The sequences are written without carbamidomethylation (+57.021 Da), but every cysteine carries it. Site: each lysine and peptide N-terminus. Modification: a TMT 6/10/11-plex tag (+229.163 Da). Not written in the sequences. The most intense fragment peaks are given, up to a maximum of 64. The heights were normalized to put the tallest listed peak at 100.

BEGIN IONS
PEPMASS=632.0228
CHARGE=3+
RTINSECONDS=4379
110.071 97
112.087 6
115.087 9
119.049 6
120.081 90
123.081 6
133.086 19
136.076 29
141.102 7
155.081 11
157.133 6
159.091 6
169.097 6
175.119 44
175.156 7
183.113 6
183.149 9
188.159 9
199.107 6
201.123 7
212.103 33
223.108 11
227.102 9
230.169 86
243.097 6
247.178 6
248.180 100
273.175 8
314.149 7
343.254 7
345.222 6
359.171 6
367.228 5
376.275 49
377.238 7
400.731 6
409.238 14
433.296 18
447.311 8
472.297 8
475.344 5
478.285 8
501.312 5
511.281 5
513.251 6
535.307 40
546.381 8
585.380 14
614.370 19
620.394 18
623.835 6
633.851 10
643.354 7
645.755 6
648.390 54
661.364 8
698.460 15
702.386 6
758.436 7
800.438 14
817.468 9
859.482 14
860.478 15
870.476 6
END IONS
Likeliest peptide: FTGIPNFAPELFRR (prob. 99%)
Formula: C87[13C]4H137N22[15N]O21 | Monoisotopic mass: 1893.0464 Da | Error: +0.1 ppm | Share of listed intensity explained: 40% | Backbone bonds with an ion: 7 of 13 | Stretches of unproven order: P5-N6, F7-A8, P9-R13
What each peak is: [(112.087, "imm(R-NH3)"), (120.081, "imm(F)"), (175.119, "y1"), (230.169, "tag ion"), (359.171, "PNF internal"), (377.238, "b1"), (409.238, "y6²⁺"), (478.285, "b2"), (535.307, "b3"), (620.394, "a4"), (623.835, "y10²⁺"), (643.354, "PELFR internal"), (648.390, "b4"), (800.438, "y6-NH3"), (817.468, "y6"), (859.482, "b6"), (860.478, "b13²⁺")]

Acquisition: The sample was digested using trypsin.